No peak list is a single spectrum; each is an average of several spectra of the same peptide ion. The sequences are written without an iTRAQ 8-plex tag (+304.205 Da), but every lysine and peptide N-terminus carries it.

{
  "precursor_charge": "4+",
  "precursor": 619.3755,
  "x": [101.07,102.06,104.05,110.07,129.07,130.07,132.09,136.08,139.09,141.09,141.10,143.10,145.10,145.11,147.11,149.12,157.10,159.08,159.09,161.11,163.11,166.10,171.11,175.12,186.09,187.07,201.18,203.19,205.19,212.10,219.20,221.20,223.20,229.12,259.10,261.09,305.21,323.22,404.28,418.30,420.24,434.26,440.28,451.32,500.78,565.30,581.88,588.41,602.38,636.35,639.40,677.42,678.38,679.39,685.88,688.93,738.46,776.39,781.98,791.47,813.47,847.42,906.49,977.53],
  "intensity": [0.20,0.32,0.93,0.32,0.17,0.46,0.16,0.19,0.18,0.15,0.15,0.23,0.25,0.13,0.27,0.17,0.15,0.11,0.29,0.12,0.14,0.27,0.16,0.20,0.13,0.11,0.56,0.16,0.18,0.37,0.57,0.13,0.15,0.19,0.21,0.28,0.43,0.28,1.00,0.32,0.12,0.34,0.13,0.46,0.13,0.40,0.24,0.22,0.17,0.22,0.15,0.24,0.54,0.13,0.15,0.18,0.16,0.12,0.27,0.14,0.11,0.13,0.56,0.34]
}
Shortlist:
1) VPTPNVSVVDLTVRLEK, secure
Chemical formula: C97[13C]14H192N28[15N]2O32 | Cleavages seen: 9 of 16 | Protein match: Glyceraldehyde-3-phosphate dehydrogenase A (gapA, P0A9B2) | Position in protein: 233-249 | Order not fixed by the main ion series: P2-T3, P4-N5, L11-E16
Annotation: {"immonium E": 102.06, "cleaved tag": 305.21, "b1+": 404.28, "y1+": 451.32, "y7++": 581.88, "b3+": 602.38, "y8++": 639.40, "y9++": 688.93, "y10++": 738.46, "y11++": 781.98, "b5+": 813.47}

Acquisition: Source species: Escherichia coli. Fragmentation technique: HCD.